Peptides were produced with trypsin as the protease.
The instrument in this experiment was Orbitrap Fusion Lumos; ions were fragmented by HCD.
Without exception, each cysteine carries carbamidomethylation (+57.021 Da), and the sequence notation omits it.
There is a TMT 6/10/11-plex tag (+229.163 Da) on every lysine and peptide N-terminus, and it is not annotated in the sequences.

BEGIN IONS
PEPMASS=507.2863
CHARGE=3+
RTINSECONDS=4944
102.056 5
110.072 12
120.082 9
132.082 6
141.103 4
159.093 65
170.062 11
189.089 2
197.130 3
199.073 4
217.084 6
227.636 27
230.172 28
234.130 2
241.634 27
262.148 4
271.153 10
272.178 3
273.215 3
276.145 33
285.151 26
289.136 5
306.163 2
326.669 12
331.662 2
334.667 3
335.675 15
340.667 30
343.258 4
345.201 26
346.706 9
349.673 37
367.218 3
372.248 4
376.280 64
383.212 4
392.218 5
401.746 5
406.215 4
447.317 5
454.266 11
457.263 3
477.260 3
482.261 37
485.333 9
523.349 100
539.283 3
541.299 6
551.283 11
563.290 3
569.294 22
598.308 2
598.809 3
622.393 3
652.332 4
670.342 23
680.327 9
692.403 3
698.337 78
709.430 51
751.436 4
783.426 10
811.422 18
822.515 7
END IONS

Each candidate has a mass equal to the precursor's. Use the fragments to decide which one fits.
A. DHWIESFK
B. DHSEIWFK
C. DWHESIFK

Candidate B: DHSEIWFK. For the b and y ions, the match counts are 6 for A, 13 for B and 4 for C.

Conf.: 99%
Labelled peaks:
ion	m/z
imm E	102.056
imm H	110.072
imm F	120.082
imm W	159.093
internal SE-CO	189.089
internal SE-H2O	199.073
internal SE	217.084
intact tag	230.172
b2++	241.634
b3-H2O++	276.145
b3++	285.151
b4-H2O++	340.667
b1+	345.201
y3-NH3++	346.706
b4++	349.673
y1+	376.280
b5++	406.215
a2+	454.266
b2+	482.261
y2+	523.349
a3+	541.299
b3-H2O+	551.283
b3+	569.294
a4+	670.342
b4-H2O+	680.327
y3-NH3+	692.403
b4+	698.337
y3+	709.430
a5+	783.426
b5+	811.422
y4+	822.515